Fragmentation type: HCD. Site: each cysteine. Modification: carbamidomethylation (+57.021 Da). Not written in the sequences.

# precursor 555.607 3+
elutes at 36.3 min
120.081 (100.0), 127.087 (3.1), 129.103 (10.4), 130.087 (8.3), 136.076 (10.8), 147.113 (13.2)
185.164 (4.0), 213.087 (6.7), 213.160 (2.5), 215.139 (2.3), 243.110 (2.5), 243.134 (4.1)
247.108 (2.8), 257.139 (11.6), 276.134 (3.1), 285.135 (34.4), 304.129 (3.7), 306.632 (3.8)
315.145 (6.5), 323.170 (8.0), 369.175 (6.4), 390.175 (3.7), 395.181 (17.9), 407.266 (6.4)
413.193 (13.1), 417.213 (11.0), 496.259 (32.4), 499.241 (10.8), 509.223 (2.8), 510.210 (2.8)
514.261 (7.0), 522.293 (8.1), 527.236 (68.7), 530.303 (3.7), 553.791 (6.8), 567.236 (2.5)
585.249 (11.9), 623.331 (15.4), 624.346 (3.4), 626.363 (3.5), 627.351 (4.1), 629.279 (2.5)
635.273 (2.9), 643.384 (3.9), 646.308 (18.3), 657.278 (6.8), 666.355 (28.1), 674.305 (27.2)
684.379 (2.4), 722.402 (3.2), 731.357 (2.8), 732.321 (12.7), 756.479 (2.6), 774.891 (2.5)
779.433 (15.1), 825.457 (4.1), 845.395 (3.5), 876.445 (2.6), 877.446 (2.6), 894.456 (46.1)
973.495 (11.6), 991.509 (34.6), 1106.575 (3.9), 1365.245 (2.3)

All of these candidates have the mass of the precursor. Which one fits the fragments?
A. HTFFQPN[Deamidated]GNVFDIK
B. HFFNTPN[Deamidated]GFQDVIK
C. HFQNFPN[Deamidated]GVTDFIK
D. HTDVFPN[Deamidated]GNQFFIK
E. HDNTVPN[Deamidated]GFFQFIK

Candidate C, HFQNFPN[Deamidated]GVTDFIK. Ion types: b and y; matched: 2 for A, 2 for B, 12 for C, 2 for D and 3 for E.

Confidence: high
Fragment ions:
m/z 147.11: y1
m/z 407.27: y3
m/z 522.29: y4
m/z 722.40: y6
m/z 779.43: y7
m/z 894.46: y8
m/z 991.51: y9
m/z 496.26: y9++
m/z 285.14: b2
m/z 413.19: b3
m/z 527.24: b4
m/z 674.31: b5
m/z 129.10: y1-H2O
m/z 130.09: y1-NH3
m/z 876.45: y8-H2O
m/z 973.50: y9-H2O
m/z 395.18: b3-H2O
m/z 509.22: b4-H2O
m/z 510.21: b4-NH3
m/z 657.28: b5-NH3
m/z 257.14: a2
m/z 499.24: a4
m/z 646.31: a5
m/z 213.09: internal PN[Deamidated]
m/z 243.11: internal QN
m/z 276.13: internal FQ
m/z 369.18: internal PN[Deamidated]GV
m/z 390.18: internal FQN
m/z 585.25: internal PN[Deamidated]GVTD
m/z 120.08: Imm-F
m/z 877.45: y8-H2O 13C